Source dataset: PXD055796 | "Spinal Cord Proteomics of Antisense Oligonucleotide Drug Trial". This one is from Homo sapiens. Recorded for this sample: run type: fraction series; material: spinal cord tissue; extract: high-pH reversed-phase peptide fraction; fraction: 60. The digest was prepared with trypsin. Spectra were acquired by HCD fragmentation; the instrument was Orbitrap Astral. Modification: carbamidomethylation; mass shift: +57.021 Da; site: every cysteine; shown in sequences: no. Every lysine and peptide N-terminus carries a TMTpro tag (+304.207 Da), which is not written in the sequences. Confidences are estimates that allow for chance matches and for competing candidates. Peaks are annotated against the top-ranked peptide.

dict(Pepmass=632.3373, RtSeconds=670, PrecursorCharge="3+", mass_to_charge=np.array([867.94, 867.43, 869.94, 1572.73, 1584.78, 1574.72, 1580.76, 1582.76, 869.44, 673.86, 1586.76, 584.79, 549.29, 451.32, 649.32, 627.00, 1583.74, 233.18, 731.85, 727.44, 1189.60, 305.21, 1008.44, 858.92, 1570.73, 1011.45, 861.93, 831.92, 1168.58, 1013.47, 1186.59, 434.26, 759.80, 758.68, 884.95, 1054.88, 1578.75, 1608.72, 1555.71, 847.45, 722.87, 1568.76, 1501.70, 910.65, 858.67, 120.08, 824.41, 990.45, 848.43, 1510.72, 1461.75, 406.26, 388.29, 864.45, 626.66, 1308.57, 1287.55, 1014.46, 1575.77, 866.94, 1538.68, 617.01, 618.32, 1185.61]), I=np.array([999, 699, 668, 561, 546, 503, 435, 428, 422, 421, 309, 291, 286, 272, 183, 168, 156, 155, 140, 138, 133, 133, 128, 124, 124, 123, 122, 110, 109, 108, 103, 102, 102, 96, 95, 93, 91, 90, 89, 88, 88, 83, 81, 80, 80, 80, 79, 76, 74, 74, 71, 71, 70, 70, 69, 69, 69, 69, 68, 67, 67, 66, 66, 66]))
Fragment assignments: 451.32 y(1); 727.44 y(3); 864.45 y(4); 673.86 y(9) 2+; 1461.75 y(10); 434.26 b(1); 549.29 b(2); 847.45 b(5); 1168.58 b(8); 722.87 y(10)-NH3 2+; 406.26 a(1); 626.66 precursor-NH3 3+; 120.08 F immonium; 305.21 tag ion
First choice: EDIANLADEFK + a sodium ion in place of a proton (+21.982 Da) (site open)
Est. probability: 90%
From protein: Aconitate hydratase, mitochondrial (ACO2, Q99798) | Taxon: Homo sapiens